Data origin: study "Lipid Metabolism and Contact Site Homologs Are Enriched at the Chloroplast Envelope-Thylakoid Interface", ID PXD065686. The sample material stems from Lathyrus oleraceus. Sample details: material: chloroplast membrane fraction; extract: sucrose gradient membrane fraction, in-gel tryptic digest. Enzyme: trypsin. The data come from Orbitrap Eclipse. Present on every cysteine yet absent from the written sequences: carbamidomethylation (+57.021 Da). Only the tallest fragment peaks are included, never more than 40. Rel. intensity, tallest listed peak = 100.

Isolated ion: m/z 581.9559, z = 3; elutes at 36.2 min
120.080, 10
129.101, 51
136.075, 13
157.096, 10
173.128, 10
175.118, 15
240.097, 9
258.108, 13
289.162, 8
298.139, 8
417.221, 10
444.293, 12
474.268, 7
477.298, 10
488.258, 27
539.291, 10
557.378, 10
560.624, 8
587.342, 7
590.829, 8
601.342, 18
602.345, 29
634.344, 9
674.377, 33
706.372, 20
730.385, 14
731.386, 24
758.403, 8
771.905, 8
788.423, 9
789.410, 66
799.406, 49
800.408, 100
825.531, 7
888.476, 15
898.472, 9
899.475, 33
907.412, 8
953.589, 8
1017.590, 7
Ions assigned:
y(1) +R	175.118
y(4) +GLV	444.293
y(5) +L	557.378
y(10)	1017.590
y(11)++ +Y	590.829
y(12)++ +S	634.344
y(14)++ +GS	706.372
y(8)-CH4SO	825.531
y(10)-CH4SO	953.589
y(12)-CH4SO++	602.345
y(14)-CH4SO++	674.377
precursor-CH4SO+++	560.624
imm. Y	136.075
Top hit: M[Oxidation]GQGSSYGAGM[Oxidation]KLGLVR (strong)
Calculated monoisotopic mass: 1742.8444 Da; Error: +0.9 ppm; Share of listed intensity explained: 25%; Cleavages seen: 7 of 16; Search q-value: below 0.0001; Neutral mass: 1742.846 Da